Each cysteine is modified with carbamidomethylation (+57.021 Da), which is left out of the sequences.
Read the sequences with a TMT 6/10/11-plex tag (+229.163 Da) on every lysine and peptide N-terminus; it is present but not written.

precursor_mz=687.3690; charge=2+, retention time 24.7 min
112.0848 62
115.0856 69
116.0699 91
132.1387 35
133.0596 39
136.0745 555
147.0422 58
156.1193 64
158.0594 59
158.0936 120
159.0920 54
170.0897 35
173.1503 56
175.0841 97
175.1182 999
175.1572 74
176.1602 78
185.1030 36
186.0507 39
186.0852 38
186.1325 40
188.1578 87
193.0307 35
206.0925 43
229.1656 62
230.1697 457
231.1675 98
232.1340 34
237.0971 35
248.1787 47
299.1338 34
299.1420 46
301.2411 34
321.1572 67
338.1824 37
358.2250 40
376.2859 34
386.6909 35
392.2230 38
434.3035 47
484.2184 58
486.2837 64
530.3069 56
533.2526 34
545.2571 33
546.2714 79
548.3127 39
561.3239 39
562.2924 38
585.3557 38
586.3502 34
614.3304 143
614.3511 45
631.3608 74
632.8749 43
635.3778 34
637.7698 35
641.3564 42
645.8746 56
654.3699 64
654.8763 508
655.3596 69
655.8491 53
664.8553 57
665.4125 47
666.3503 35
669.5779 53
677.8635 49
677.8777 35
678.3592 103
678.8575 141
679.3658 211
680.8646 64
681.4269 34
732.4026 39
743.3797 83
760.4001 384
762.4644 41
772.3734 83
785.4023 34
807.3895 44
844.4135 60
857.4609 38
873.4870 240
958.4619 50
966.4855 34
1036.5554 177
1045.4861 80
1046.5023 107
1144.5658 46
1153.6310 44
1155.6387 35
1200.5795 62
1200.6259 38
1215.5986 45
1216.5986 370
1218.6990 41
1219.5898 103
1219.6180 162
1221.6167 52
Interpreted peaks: y1 175.1182, y2 338.1824, y4 614.3304, y5 743.3797, y6 844.4135, y7 958.4619, y8 1045.4861, b3 530.3069, b4 631.3608, b5 760.4001, b6 873.4870, b7 1036.5554, y1-NH3 158.0936, y2-NH3 321.1572, y3-NH3 484.2184, a1 301.2411, precursor-H2O 2+ 678.3592, precursor-NH3 2+ 678.8575, imm Y 136.0745, whole tag 230.1697
Peptide call: VSNTEIYYR
Posterior probability: 99%
Mass error: +3.3 ppm
Protein match: Clathrin heavy chain (HaLaN_25106, A0A699ZW24)
Location: 462-470

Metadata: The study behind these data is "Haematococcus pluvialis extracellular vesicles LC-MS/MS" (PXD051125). Experimental condition: organism: Haematococcus pluvialis; material: extracellular vesicles from culture medium; treatment: high light (350 µmol/m2/s) and sodium acetate (45 mM) stress; extract: exosome protein extraction kit, tryptic peptides; method: TMT labelling, HPLC fractionation, LC-MS/MS. Digest: trypsin.